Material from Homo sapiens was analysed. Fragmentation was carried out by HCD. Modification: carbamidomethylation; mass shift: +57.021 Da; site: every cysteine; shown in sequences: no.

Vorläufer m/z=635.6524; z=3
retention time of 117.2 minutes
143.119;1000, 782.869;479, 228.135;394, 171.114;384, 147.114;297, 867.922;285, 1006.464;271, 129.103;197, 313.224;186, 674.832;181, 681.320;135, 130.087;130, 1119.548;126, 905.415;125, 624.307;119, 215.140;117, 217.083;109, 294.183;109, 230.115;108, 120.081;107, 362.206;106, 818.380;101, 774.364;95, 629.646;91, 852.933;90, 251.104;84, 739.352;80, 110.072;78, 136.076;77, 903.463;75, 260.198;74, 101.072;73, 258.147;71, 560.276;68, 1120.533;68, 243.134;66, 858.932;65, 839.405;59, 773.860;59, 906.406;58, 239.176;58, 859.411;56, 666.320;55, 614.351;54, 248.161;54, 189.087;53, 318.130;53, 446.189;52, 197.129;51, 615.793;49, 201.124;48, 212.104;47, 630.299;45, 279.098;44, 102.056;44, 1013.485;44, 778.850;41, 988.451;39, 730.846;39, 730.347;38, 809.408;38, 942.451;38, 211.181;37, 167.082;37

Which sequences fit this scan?
* GLGLSETQITSHGFDNTK: 0.99

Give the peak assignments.
147.114 y1, 248.161 y2, 362.206 y3, 624.307 y5, 681.320 y6, 818.380 y7, 905.415 y8, 1006.464 y9, 1119.548 y10, 560.276 y10++, 674.832 y12++, 739.352 y13++, 782.869 y14++, 839.405 y15++, 867.922 y16++, 171.114 b2, 228.135 b3, 129.103 y1-H2O, 130.087 y1-NH3, 230.115 y4-H2O++, 988.451 y9-H2O, 615.793 y11-NH3++, 666.320 y12-NH3++, 730.347 y13-H2O++, 730.846 y13-NH3++, 773.860 y14-H2O++, 859.411 y16-NH3++, 143.119 a2, 629.646 prec-H2O+++, 189.087 internal TS, 197.129 internal IT-H2O, 201.124 internal LS, 215.140 internal IT, 217.083 internal SE, 258.147 internal GLS, 318.130 internal SET, 446.189 internal SETQ, 101.072 immonium Q, 102.056 immonium E, 110.072 immonium H, 120.081 immonium F, 774.364 y14-H2O++ M+1